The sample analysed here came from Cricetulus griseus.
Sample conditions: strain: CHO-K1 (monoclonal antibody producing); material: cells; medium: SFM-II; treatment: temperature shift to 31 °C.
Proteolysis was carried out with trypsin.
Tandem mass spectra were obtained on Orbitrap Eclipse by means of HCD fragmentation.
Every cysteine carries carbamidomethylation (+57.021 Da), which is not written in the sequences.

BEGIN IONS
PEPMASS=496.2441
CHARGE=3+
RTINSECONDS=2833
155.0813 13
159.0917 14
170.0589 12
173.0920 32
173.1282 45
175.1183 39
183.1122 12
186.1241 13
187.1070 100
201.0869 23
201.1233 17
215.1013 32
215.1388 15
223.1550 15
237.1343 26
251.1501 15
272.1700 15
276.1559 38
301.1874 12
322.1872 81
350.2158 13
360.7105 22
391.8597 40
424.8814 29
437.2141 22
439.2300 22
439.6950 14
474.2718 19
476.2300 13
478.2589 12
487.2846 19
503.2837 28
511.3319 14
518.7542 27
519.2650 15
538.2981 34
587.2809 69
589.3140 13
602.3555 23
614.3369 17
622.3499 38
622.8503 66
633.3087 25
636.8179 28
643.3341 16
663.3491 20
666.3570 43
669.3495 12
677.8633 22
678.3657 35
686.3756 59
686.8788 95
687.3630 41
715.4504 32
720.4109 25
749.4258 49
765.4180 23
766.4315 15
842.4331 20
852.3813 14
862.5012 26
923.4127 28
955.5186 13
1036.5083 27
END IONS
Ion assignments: 175.1183 -> y1 +R, 322.1872 -> y2 +F, 437.2141 -> y3 +D, 923.4127 -> y7, 1036.5083 -> y8 +I, 518.7542 -> y8²⁺, 587.2809 -> y9²⁺ +H, 391.8597 -> y9³⁺, 636.8179 -> y10²⁺ +V, 424.8814 -> y10³⁺, 215.1013 -> b2 +DV, 187.1070 -> a2, 350.2158 -> int VHI
Sequence: DVVHIDNEKDFR (confident)
Calculated mass: 1485.7212 Da; Precursor error: -7.2 ppm; Bond coverage: 7 of 11; Residues the ladder does not order: D1-V2, D6-K9